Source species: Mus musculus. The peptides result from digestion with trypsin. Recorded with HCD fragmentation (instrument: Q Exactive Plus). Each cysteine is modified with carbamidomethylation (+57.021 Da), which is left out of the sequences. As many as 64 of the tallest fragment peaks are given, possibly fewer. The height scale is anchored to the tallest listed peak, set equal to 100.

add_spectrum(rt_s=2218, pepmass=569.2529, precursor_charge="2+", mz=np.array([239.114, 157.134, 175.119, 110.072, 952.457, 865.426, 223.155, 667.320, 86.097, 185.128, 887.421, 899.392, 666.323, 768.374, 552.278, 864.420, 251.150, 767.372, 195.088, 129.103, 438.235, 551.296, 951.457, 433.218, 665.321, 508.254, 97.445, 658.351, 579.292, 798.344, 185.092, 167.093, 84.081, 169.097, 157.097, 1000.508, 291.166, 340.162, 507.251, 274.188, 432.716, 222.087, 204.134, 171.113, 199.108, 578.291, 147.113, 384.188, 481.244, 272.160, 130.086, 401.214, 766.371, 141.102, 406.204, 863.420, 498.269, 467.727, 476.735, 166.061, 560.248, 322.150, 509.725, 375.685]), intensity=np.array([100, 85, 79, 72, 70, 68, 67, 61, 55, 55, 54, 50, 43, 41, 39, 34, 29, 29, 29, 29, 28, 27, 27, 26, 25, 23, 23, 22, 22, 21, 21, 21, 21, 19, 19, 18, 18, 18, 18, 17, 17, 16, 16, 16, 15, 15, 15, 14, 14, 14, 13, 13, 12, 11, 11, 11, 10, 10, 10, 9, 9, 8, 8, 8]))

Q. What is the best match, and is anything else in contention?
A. {"THTMGGDFSGK": "high, 99%"}

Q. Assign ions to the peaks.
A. 239.114 -> b2, 110.072 -> immonium H, 899.392 -> y9, 129.103 -> y1-18, 438.235 -> y4, 798.344 -> y8, 84.081 -> immonium K-17, 291.166 -> y3, 340.162 -> b3, 204.134 -> y2, 147.113 -> y1, 130.086 -> y1-17, 560.248 -> precursor-18^2, 322.150 -> b3-18, 509.725 -> y10-18^2